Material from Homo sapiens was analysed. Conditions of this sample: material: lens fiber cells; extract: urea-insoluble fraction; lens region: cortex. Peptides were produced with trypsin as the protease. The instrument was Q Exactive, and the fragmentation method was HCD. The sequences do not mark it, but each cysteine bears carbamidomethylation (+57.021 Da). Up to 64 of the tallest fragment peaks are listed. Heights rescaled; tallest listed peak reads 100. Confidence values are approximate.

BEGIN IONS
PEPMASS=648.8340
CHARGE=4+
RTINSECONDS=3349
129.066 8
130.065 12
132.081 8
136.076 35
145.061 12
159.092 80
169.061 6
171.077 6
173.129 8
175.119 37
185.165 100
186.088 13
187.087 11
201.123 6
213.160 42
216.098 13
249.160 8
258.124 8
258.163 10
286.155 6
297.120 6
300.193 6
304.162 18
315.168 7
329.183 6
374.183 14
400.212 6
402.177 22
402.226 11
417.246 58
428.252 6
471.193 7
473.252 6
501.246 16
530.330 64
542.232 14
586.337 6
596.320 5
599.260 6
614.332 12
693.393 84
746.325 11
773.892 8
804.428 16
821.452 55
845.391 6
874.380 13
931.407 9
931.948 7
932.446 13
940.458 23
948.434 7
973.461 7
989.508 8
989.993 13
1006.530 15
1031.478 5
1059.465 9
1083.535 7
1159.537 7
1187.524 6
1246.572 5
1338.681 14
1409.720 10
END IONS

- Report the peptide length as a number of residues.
  23 residues long.

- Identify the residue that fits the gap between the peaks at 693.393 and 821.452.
  The interval measures 128.059 and matches glutamine (Q), residue mass 128.059.

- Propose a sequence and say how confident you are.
  VLSGAWVGFEHAGFQGQQYILER (confident)

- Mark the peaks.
  internal GA (129.066), imm Y (136.076), internal SG (145.061), imm W (159.092), internal LS-CO (173.129), y1 (175.119), a2 (185.165), internal QG (186.088), internal LS (201.123), b2 (213.160), internal SGA (216.098), internal AW (258.124), y2-H2O (286.155), b3 (300.193), y2 (304.162), internal LSGA (329.183), internal SGAW (402.177), y6-H2O^2+ (402.226), y3 (417.246), b5 (428.252), y4 (530.330), a6 (586.337), b6-H2O (596.320), b6 (614.332), y5 (693.393), y13^2+ (773.892), y6-NH3 (804.428), y6 (821.452), y16-NH3^2+ (931.948), y16-NH3^2+ 13C (932.446), y16^2+ (940.458), y8-NH3 (989.508), y17^2+ (989.993), y8 (1006.530), y11 (1338.681), y12 (1409.720)

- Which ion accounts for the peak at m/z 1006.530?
  m/z 1006.530 corresponds to y8, i.e. the last 8 residues (GQQYILER), charge 1+.

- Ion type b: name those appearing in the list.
  b2, b3, b5 and b6.

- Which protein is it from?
  Beta-crystallin A4 (CRYBA4, P53673), residues 49 to 71.

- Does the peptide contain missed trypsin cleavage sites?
  It has none.